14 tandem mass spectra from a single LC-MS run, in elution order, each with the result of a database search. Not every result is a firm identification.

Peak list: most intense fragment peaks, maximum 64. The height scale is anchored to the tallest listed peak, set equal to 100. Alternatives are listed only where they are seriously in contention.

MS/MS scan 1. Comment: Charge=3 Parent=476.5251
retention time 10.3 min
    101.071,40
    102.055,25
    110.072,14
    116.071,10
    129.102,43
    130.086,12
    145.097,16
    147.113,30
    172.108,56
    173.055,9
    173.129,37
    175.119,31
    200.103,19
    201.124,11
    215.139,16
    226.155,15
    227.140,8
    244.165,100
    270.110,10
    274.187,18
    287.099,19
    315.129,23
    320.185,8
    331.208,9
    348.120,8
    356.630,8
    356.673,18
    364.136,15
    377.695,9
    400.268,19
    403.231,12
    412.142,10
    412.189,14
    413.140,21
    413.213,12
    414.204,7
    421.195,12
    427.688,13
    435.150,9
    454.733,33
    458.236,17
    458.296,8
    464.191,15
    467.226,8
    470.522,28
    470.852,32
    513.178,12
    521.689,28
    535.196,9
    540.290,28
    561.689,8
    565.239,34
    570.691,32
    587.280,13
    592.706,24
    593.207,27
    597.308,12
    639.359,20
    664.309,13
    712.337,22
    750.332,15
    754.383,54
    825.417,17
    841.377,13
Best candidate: RTAEEEDEADPK plus a calcium ion in place of two protons (+37.947 Da), site not determined
Est. probability: 0.90
From protein: Parathymosin (Ptms, Q9D0J8)
Species: Mus musculus
Assignments: Imm-E at 102.06, y1-H2O at 129.10, y1-NH3 at 130.09, y1 at 147.11, y2-H2O at 226.16, y2-NH3 at 227.14, y2 at 244.17, y6-NH3^2+ at 348.12, y6^2+ at 356.63, y7-H2O^2+ at 412.14, b7^2+ at 435.15, b4 at 458.24, p-H2O^3+ at 470.52, p-NH3^3+ at 470.85, b9^2+ at 535.20, b5 at 587.28, b10^2+ at 592.71, b10^2+ isotope at 593.21

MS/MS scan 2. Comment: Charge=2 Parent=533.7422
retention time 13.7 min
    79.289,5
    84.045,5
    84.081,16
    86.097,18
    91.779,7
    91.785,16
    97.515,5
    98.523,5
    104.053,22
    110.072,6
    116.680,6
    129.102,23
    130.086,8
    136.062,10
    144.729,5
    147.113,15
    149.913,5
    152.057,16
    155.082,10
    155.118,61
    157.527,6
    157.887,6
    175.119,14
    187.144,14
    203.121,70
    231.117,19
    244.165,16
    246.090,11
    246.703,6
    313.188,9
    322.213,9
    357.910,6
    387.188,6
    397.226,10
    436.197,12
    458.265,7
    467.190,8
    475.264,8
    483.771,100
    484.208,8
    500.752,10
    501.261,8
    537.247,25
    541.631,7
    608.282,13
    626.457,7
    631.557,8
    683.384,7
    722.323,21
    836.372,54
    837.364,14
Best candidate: VMNNATC[Carbamidomethyl]TR
Est. probability: 0.99
Mods: carbamidomethylation on C7
Formula: C40H71N15O15S2
Calculated monoisotopic mass: 1065.4695 Da
Backbone bonds with an ion: 7 of 8
From protein: Fatty acid-binding protein 5 (Fabp5, Q05816)
Species: Mus musculus
Assignments: Imm-M at 104.05, y1 at 175.12, a2 at 203.12, b2 at 231.12, y3 at 436.20, y8^2+ at 484.21, y4 at 537.25, y5 at 608.28, y6 at 722.32, y7 at 836.37

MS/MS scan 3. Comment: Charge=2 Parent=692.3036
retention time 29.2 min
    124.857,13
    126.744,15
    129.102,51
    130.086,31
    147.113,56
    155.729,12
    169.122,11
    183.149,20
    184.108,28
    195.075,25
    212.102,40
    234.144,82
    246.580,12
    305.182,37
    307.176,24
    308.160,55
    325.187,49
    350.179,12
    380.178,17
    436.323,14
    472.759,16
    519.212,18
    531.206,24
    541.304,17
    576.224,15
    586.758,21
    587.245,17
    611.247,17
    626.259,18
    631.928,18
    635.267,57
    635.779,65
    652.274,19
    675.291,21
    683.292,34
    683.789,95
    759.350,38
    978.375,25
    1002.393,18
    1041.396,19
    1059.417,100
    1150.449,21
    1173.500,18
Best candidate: NPLGDDDASATASK with a sodium ion in place of a proton (+21.982 Da); the site is not settled
Est. probability: 0.90
From protein: Rhodopsin (Rho, P15409)
Species: Mus musculus
Assignments: y1-H2O at 129.10, y1-NH3 at 130.09, y1 at 147.11, a2 at 184.11, b2-NH3 at 195.08, b2 at 212.10, y2 at 234.14, y3 at 305.18, b3-H2O at 307.18, b3-NH3 at 308.16, b3 at 325.19, b5 at 519.21, y12^2+ at 586.76, p-H2O^2+ at 683.29, p-NH3^2+ at 683.79, b10 at 978.38, y10 at 1002.39, y11-H2O at 1041.40, y11 at 1059.42, b12 at 1150.45

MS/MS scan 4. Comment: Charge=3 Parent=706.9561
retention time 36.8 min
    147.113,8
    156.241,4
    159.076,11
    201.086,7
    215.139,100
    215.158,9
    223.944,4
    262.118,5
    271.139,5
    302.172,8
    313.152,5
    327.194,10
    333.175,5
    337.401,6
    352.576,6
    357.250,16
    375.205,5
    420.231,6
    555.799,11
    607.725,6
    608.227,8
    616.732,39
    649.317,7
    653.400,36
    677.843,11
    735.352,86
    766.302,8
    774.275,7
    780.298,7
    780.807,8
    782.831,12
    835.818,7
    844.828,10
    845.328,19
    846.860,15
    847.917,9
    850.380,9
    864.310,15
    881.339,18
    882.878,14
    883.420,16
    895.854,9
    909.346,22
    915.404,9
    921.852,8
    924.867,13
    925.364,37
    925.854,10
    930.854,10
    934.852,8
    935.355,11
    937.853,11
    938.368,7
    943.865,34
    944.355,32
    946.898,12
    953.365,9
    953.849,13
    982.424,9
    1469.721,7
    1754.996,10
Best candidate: AAQSPQQHSSGDPTEEESPV, carrying a calcium ion in place of two protons (+37.947 Da) at an undetermined site
Est. probability: 0.40
Assignments: y2 at 215.14, b3 at 271.14, y3 at 302.17, int(QSP) at 313.15, b12-H2O^2+ at 607.73, b12-NH3^2+ at 608.23, b12^2+ at 616.73, b15^2+ at 780.30, b16-H2O^2+ at 835.82, b16^2+ at 844.83, b16^2+ isotope at 845.33, y16^2+ at 881.34, b17^2+ at 909.35, y17^2+ at 924.87, b18-H2O^2+ at 943.87, b18-NH3^2+ at 944.36

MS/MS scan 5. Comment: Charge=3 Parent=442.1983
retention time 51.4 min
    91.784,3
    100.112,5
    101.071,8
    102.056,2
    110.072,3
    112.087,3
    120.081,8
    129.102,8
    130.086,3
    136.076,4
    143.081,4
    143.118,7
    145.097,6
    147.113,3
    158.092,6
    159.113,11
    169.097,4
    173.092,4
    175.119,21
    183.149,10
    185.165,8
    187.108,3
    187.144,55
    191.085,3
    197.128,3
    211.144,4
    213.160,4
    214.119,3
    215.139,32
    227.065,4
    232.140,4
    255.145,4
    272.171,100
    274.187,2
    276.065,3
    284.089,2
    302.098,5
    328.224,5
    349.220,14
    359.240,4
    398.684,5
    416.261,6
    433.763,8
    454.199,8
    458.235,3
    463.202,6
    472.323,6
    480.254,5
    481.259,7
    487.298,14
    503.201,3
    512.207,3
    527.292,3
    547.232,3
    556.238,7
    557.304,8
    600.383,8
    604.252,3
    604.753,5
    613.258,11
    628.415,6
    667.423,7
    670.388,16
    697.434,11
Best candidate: VNADEVGGEALGR and a calcium ion in place of two protons (+37.947 Da), position not fixed by the fragments
Est. probability: 0.90
Assignments: Imm-E at 102.06, Imm-R-NH3 at 112.09, y1-NH3 at 158.09, y1 at 175.12, b2 at 214.12, y2 at 232.14, y8^2+ at 398.68, y4 at 416.26, y9-H2O^2+ at 454.20, y9^2+ at 463.20, y11-H2O^2+ at 547.23, y11^2+ at 556.24, y12-H2O^2+ at 604.25, y12^2+ at 613.26

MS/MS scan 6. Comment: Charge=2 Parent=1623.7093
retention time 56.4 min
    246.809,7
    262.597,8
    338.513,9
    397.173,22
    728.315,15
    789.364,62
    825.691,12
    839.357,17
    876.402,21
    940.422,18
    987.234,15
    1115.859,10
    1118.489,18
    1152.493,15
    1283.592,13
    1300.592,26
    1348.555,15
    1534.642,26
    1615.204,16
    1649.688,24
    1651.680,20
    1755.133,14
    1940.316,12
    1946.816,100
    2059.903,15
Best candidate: QADVADQQTTELPAEN[Deamidated]GETENQSPASEEEK
Est. probability: 0.90
Mods: deamidation on N16
Formula: C130H204N36O61
Calculated monoisotopic mass: 3245.3968 Da
Backbone bonds with an ion: 8 of 29
From protein: Non-histone chromosomal protein HMG-14 (Hmgn1, P18608)
Species: Mus musculus
Assignments: b4-NH3 at 397.17, b7 at 728.32, y7 at 789.36, b8-NH3 at 839.36, y8 at 876.40, y10 at 1118.49, b12-NH3 at 1283.59, b12 at 1300.59, y14 at 1534.64, p-NH3^2+ at 1615.20, y15 at 1649.69, y18 at 1946.82, y19 at 2059.90

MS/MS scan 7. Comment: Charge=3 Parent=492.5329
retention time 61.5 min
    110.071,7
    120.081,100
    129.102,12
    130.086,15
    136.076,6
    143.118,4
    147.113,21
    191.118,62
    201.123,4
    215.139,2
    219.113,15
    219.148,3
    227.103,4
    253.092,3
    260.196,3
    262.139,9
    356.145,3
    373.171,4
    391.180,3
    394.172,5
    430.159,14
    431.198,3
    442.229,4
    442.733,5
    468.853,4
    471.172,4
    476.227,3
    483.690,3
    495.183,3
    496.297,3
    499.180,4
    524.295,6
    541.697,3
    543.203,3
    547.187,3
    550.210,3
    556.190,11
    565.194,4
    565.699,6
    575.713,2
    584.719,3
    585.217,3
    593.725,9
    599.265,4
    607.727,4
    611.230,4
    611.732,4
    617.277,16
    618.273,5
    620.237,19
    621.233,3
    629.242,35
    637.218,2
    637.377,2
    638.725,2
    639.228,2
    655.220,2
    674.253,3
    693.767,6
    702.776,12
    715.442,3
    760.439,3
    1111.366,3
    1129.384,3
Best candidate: AFASDITDPEEDK + a calcium ion in place of two protons (+37.947 Da) (site open)
Est. probability: 0.90
From protein: S-arrestin (Sag, P20443)
Species: Mus musculus
Assignments: Imm-F at 120.08, y1-H2O at 129.10, y1-NH3 at 130.09, y1 at 147.11, a2 at 191.12, int(IT) at 215.14, b2 at 219.11, int(PE) at 227.10, y2 at 262.14, int(PEE) at 356.15, y3-H2O at 373.17, y3 at 391.18, y12^3+ at 468.85, int(DPEE) at 471.17, y9-NH3^2+ at 541.70, y9^2+ at 550.21, y10-H2O^2+ at 584.72, y10-H2O^2+ isotope at 585.22, y10^2+ at 593.73, y5-H2O at 599.27, y5 at 617.28, y11-H2O^2+ at 620.24, y11^2+ at 629.24, y12-H2O^2+ at 693.77, y12^2+ at 702.78

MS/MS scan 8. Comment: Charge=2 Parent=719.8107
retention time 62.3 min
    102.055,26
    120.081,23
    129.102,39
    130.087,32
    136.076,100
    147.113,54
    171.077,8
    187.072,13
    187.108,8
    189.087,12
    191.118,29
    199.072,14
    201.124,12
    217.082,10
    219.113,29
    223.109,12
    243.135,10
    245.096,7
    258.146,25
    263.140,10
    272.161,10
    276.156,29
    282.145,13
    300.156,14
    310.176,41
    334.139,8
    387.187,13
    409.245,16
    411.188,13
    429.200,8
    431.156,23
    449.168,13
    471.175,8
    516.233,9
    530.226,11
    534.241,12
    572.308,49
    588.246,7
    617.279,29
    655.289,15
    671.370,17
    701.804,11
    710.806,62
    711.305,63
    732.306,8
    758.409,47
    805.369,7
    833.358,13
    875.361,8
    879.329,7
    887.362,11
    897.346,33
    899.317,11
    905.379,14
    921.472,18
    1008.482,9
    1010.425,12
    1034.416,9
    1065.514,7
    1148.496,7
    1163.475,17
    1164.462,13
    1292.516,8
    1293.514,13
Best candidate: EGLELPEDEEEK plus a sodium ion in place of a proton (+21.982 Da), site not determined
Est. probability: 0.90
Assignments: a1 at 102.06, y1-H2O at 129.10, y1-NH3 at 130.09, y1 at 147.11, b2 at 187.07, int(LE) at 243.14, y2-H2O at 258.15, a3 at 272.16, y2 at 276.16, b3-H2O at 282.15, b3 at 300.16, y3-H2O at 387.19, b4-H2O at 411.19, b4 at 429.20, y4-H2O at 516.23, y4 at 534.24, y11^2+ at 655.29, p-H2O^2+ at 710.81, p-NH3^2+ at 711.31, y7-H2O at 879.33, y7 at 897.35, b8 at 905.38, y8 at 1010.43, b10 at 1163.48, b11 at 1292.52, b11 isotope at 1293.51

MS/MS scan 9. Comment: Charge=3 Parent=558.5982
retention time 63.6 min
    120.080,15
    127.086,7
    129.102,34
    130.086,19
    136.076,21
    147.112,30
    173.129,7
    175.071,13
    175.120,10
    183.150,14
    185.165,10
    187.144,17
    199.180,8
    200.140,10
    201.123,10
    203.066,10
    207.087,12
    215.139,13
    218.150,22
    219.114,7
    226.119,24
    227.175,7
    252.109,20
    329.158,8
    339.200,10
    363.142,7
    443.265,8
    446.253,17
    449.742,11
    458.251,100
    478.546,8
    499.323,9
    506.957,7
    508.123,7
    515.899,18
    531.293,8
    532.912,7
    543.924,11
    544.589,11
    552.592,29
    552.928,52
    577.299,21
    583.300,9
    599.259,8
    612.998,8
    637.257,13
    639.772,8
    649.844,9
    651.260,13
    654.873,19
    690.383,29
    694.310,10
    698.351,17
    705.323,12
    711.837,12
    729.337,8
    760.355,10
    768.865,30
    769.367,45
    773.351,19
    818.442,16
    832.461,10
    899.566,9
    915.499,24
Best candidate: unknown

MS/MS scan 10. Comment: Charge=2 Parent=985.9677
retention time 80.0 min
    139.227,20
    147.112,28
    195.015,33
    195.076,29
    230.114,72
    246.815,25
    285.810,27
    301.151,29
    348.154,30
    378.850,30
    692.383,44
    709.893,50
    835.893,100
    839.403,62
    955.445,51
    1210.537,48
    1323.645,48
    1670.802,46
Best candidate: TQAPSYLQQN[Deamidated]GVQNYMK
Est. probability: 0.85
Mods: deamidation on N10
Formula: C85H131N23O29S
Calculated monoisotopic mass: 1969.9204 Da
Backbone bonds with an ion: 6 of 16
From protein: Cullin-5 (Cul5, Q9D5V5)
Species: Mus musculus
Assignments: y1 at 147.11, b2 at 230.11, b3 at 301.15, int(PSY) at 348.15, y14^2+ at 835.89, y7 at 839.40, y10 at 1210.54, y11 at 1323.65, y14 at 1670.80

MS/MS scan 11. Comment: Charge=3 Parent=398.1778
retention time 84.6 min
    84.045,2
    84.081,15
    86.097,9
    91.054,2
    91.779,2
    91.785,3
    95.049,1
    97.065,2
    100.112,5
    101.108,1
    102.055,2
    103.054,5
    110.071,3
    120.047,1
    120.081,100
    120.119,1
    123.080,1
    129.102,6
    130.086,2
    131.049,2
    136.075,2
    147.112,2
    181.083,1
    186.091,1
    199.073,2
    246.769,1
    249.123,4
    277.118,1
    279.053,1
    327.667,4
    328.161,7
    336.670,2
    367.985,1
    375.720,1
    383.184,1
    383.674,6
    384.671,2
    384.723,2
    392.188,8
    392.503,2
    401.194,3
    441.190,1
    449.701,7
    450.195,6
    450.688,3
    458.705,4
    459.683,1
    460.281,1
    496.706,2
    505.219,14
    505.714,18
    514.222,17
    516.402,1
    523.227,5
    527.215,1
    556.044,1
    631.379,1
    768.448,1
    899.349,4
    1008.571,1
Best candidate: FEDENFILK and a calcium ion in place of two protons (+37.947 Da), position not fixed by the fragments
Est. probability: 0.90
From protein: Peptidyl-prolyl cis-trans isomerase A (Ppia, P17742)
Species: Mus musculus
Assignments: Imm-E-H2O at 84.05, Imm-K-NH3 at 84.08, Imm-L/I at 86.10, Imm-K at 101.11, Imm-E at 102.06, Imm-F at 120.08, y1-H2O at 129.10, y1-NH3 at 130.09, y1 at 147.11, a2 at 249.12, b2 at 277.12, y6-H2O^2+ at 392.19, p-NH3^3+ at 392.50, y6^2+ at 401.19, y7-H2O^2+ at 449.70, y7-NH3^2+ at 450.20, y7^2+ at 458.71, y8-H2O^2+ at 514.22, y8^2+ at 523.23

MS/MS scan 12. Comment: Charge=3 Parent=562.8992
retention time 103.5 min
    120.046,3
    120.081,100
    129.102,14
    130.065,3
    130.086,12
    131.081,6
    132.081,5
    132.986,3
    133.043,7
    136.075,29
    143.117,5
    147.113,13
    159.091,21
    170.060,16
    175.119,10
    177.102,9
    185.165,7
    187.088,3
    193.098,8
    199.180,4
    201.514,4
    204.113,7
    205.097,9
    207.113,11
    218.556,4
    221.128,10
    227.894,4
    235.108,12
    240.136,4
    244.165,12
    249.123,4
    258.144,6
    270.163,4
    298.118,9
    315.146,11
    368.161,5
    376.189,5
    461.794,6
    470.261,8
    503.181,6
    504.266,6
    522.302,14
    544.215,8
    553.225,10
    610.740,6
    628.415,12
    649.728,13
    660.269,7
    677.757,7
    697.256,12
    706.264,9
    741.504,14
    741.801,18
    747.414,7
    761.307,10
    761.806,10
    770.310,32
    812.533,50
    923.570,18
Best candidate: FGYVDFESAEDLEK with a calcium ion in place of two protons (+37.947 Da); the site is not settled
Est. probability: 0.90
From protein: Nucleolin (Ncl, P09405)
Species: Mus musculus
Assignments: Imm-F at 120.08, y1-H2O at 129.10, y1-NH3 at 130.09, Imm-Y at 136.08, y1 at 147.11, a2 at 177.10, b2-H2O at 187.09, b2 at 205.10, y2-H2O at 258.14, b3 at 368.16, y4 at 504.27, y9-H2O^2+ at 544.22, y9^2+ at 553.23, y10^2+ at 610.74, y11^2+ at 660.27, y12^2+ at 741.80, y13-H2O^2+ at 761.31, y13-H2O^2+ isotope at 761.81, y13^2+ at 770.31

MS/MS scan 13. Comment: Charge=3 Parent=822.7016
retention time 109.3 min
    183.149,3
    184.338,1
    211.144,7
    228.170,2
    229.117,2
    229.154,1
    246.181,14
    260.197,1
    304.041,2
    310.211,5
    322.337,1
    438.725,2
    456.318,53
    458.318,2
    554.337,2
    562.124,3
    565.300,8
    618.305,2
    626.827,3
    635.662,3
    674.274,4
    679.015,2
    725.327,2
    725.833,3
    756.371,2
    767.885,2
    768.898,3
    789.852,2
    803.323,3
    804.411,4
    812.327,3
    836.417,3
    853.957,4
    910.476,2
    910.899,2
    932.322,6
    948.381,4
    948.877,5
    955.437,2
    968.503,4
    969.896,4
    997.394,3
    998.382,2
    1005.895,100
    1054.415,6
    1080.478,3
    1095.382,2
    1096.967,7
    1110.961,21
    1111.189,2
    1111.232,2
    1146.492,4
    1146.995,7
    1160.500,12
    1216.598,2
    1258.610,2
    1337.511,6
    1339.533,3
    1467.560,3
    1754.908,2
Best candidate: C[Pyro-carbamidomethyl]C[Carbamidomethyl]EEVRDYIEERSGEDPLVK
Est. probability: 0.90
Mods: cyclised carbamidomethylation on C1 and carbamidomethylation on C2
Calculated monoisotopic mass: 2465.0839 Da
Backbone bonds with an ion: 11 of 19
From protein: Guanine nucleotide-binding protein G(T) subunit gamma-T1 (Gngt1, Q61012)
Species: Mus musculus
Assignments: int(PL-CO) at 183.15, int(PL) at 211.14, y2-H2O at 228.17, int(EV) at 229.12, y2-NH3 at 229.15, y2 at 246.18, b2 at 304.04, int(PLV) at 310.21, y4 at 456.32, b4 at 562.12, y10^2+ at 565.30, y13^2+ at 767.89, b12-NH3^2+ at 803.32, b7 at 932.32, b15^2+ at 948.38, b15^2+ isotope at 948.88, b16^2+ at 1005.90, b17^2+ at 1054.42, b8 at 1095.38, b18^2+ at 1110.96, b19^2+ at 1160.50, y11 at 1258.61, b10 at 1337.51

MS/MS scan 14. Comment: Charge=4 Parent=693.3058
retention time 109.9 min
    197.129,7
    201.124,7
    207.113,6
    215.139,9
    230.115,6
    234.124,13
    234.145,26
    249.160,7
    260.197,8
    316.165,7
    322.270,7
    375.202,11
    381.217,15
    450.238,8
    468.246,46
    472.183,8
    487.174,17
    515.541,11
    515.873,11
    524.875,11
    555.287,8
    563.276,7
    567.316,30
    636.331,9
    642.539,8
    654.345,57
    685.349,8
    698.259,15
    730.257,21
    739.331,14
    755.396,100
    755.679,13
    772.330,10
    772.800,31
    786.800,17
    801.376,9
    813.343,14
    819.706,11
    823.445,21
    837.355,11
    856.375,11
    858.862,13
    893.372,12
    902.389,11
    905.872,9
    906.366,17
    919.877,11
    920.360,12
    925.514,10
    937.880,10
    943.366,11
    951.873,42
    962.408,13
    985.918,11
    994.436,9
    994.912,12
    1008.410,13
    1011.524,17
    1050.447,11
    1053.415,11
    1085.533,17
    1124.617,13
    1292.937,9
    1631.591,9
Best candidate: ADQELM[Oxidation]TYSHDNIIC[Carbamidomethyl]GITSVSFSK + a calcium ion in place of two protons (+37.947 Da) (site open)
Est. probability: 0.40
Assignments: int(IT-H2O) at 197.13, int(IT) at 215.14, y2 at 234.15, y3 at 381.22, y4-H2O at 450.24, y4 at 468.25, y5 at 567.32, y6-H2O at 636.33, y6 at 654.35, b12^2+ at 730.26, y7 at 755.40, b13^2+ at 786.80, y9 at 925.51, b16-NH3^2+ at 943.37, b16^2+ at 951.87, b17^2+ at 1008.41, y10 at 1085.53

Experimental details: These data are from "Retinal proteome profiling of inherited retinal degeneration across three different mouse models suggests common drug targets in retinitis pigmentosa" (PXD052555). Species: Mus musculus. Sample details: material: retina; genotype: wild type; health: healthy; time: postnatal day 38; setting: dark rearing to postnatal day 28, then cyclic light rearing for 9 days; sex: male. Proteolytic enzyme: trypsin. The fragmentation method was HCD, and the measurements were made on Q Exactive.